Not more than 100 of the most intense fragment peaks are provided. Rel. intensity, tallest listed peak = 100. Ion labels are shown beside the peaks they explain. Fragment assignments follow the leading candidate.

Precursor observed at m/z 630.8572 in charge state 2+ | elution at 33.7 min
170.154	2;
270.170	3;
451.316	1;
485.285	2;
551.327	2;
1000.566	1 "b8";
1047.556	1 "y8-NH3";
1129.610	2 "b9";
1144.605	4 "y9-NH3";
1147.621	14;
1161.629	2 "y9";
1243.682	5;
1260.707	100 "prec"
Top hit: VPSLQRYREL
Assignment confidence: 90%
Mods: none; Mass error: +1.0 ppm; Cleavages seen: 3 of 9; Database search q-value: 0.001; Source protein: Acetyl-coenzyme A synthetase, cytoplasmic (ACSS2, Q9NR19); Protein positions: 41-50

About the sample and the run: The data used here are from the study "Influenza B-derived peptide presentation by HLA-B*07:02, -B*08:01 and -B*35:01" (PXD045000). Species of origin: Homo sapiens. Sample conditions: strain: C1R.B*07:02; material: B-lymphoblastoid cells; genotype: transfected with HLA-B*07:02; treatment: uninfected; extract: HLA class I peptides immunopurified with W6/32 antibody; fraction: pool 6. The peptides were analyzed without enzymatic digestion. Instrument = Q Exactive.